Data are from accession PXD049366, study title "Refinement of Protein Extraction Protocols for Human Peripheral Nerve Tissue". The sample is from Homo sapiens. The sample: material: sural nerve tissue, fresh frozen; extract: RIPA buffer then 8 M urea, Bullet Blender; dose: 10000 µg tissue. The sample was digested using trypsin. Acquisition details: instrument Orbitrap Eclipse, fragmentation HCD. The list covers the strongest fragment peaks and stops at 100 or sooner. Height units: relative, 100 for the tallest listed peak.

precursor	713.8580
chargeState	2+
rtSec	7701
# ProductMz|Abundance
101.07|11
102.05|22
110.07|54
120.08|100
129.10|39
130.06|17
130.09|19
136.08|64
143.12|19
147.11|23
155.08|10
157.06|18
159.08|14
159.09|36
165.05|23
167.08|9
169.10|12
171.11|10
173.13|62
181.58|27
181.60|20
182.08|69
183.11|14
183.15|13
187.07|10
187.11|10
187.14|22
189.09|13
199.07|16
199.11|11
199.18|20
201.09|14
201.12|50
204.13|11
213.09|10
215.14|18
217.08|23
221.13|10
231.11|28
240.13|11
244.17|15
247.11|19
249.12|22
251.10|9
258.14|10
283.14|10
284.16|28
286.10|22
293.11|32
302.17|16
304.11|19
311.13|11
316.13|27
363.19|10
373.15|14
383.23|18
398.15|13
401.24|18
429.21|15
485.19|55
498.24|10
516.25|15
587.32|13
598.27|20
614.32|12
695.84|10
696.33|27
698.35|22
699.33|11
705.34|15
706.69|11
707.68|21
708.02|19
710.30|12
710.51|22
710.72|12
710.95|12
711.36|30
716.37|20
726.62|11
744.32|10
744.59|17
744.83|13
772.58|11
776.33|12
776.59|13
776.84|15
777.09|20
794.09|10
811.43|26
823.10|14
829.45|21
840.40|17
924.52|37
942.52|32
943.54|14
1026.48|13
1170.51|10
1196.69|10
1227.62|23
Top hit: TVTVWELISSEY, probability 99%
PTMs: none; Calculated monoisotopic mass: 1425.7028 Da; Mass error: -0.9 ppm; Taxon: Homo sapiens; Residues whose order the peaks leave open: T1-V2
Interpreted peaks: 102.05 [Imm-E]; 136.08 [Imm-Y]; 159.09 [Imm-W]; 173.13 [a(2)+]; 182.08 [y(1)+]; 183.11 [b(2)-H2O+]; 201.12 [b(2)+]; 284.16 [b(3)-H2O+]; 286.10 [int SSE-H2O]; 293.11 [y(2)-H2O+]; 302.17 [b(3)+]; 304.11 [int SSE]; 311.13 [y(2)+]; 383.23 [b(4)-H2O+]; 398.15 [y(3)+]; 401.24 [b(4)+]; 429.21 [int WEL]; 485.19 [y(4)+]; 587.32 [b(5)+]; 598.27 [y(5)+]; 698.35 [b(6)-H2O+]; 705.34 [precursor-NH3++]; 711.36 [y(6)+]; 716.37 [b(6)+]; 811.43 [b(7)-H2O+]; 829.45 [b(7)+]; 840.40 [y(7)+]; 924.52 [b(8)-H2O+]; 942.52 [b(8)+]; 1026.48 [y(8)+]; 1227.62 [b(11)-H2O+]